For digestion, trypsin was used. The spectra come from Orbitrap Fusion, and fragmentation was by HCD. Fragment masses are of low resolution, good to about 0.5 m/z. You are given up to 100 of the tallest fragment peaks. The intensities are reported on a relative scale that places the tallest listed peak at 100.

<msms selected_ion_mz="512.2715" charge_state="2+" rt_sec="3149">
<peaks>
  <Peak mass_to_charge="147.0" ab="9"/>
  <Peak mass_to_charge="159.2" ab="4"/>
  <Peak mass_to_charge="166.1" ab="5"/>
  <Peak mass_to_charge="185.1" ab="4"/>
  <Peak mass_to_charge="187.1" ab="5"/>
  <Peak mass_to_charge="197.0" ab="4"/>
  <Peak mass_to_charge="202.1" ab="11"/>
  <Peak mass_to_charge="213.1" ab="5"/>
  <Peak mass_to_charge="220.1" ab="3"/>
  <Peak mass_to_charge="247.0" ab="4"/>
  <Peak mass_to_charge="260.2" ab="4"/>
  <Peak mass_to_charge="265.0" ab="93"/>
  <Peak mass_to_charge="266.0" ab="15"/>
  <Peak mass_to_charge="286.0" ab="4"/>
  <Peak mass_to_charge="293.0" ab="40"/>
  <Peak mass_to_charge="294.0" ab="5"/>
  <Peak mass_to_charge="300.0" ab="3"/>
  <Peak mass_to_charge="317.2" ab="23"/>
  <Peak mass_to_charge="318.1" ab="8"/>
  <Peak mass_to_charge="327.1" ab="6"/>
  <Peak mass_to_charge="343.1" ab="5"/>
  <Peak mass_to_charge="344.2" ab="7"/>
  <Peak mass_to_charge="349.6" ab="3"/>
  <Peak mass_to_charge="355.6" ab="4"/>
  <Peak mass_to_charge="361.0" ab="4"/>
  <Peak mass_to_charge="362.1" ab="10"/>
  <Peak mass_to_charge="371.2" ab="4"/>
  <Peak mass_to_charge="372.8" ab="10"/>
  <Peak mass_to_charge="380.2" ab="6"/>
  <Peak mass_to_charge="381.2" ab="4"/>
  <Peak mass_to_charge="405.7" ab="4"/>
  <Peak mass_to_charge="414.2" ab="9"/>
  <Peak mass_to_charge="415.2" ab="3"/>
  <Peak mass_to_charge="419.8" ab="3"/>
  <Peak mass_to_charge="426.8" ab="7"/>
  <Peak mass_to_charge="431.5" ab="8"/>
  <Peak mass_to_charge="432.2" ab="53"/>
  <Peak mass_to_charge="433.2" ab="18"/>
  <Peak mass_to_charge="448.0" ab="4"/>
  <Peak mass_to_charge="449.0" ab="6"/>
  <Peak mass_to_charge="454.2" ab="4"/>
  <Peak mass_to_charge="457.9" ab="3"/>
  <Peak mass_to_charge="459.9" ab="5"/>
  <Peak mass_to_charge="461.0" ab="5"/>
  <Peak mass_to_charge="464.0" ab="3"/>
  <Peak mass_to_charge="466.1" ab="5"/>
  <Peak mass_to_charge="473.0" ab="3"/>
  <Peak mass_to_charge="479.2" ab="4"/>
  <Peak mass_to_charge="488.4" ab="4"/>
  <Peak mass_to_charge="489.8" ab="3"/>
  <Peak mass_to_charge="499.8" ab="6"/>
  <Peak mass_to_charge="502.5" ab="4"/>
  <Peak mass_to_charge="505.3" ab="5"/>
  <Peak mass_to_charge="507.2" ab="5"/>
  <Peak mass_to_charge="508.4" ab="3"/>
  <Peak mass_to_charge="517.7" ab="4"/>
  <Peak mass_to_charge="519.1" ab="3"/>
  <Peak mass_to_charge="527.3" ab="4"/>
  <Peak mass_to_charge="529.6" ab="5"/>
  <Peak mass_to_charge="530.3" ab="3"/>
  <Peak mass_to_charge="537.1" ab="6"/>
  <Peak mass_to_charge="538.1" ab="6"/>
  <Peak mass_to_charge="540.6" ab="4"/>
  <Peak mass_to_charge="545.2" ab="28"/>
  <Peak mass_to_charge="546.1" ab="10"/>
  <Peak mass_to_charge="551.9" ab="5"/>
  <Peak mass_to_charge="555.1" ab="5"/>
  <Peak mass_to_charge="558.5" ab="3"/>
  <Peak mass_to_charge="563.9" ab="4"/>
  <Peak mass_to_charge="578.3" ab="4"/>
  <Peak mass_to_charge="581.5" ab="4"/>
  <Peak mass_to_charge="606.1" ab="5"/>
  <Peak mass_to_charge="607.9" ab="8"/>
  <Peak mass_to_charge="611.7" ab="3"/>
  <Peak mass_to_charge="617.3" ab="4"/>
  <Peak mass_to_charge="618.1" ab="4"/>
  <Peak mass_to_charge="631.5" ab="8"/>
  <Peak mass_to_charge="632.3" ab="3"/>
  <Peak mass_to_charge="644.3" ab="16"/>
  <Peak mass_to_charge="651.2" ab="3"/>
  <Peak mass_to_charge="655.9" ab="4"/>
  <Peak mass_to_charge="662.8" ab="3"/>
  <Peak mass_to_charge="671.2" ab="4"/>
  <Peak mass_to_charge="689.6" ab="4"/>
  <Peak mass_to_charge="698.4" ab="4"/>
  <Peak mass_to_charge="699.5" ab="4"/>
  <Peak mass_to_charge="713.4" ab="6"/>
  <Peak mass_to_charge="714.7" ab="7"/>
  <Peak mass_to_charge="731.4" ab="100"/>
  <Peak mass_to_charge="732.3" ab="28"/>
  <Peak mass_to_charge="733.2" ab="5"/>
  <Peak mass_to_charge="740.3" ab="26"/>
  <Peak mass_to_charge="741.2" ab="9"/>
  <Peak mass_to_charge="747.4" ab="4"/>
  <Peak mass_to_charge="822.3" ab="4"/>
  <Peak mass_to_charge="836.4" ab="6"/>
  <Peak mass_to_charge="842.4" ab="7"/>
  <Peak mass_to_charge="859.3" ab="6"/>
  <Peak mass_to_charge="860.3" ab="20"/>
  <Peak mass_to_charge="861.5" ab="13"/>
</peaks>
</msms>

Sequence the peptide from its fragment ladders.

Converting the precursor at m/z 512.2715 (2+) to neutral mass gives 1022.528 Da.

y series, read from the C-terminus, starting from water plus a proton (19.018):
y1 147.0: +128.0 = K/Q
y3 317.2: +170.2 = possibly A + V, or G + L/I (order not shown)
y4 432.2: +115.0 = D
y5 545.2: +113.0 = L/I
y6 644.3: +99.1 = V
y7 731.4: +87.1 = S
y8 860.3: +128.9 = E
Gap between the last y ion and the whole peptide (MH+): 163.2 = Y

Result: YESVLD<170.2>(K/Q), incomplete where a mass is shown. L is written for L/I.

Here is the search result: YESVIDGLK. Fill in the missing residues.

170.2 = GL (calculated 170.106)
Its calculated mass is 1022.528 Da, and the precursor gives 1022.528.

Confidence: firm
Peak annotations:
147.0 → y1
265.0 → a2
293.0 → b2
317.2 → y3
362.1 → b3-H2O
414.2 → y4-H2O
432.2 → y4
433.2 → y4 M+1
527.3 → y5-H2O
545.2 → y5
546.1 → y5 M+1
644.3 → y6
713.4 → y7-H2O
731.4 → y7
732.3 → y7 M+1
842.4 → y8-H2O
859.3 → b8-H2O
860.3 → y8
861.5 → y8 M+1